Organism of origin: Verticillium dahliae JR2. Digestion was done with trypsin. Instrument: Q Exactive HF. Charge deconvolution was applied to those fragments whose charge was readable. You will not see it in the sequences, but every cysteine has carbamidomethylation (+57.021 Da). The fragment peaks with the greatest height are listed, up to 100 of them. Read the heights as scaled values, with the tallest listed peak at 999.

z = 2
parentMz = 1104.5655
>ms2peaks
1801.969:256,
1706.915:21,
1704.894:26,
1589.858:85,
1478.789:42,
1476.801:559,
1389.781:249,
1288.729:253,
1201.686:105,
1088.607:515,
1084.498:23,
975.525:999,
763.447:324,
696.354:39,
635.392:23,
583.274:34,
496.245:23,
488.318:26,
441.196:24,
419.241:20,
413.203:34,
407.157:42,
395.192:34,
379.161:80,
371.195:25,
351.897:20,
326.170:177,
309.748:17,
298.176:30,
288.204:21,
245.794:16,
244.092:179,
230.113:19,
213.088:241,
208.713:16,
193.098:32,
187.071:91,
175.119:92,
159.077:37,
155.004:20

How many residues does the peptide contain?
Residue count: 21.

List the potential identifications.
  DAGYPDISTSILPDGAFSLIR [0.99]

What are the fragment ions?
175.119 (y1+), 288.204 (y2+), 488.318 (y4+), 635.392 (y5+), 763.447 (y7+), 975.525 (y9+), 1088.607 (y10+), 1201.686 (y11+), 1288.729 (y12+), 1389.781 (y13+), 1476.801 (y14+), 1704.894 (y16+), 1801.969 (y17+), 187.071 (b2+), 244.092 (b3+), 407.157 (b4+), 159.077 (a2+), 379.161 (a4+), 213.088 (internal-PD), 326.170 (internal-PDI), 413.203 (internal-PDIS)

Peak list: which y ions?
y1, y2, y4, y5, y7, y9, y10, y11, y12, y13, y14, y16 and y17.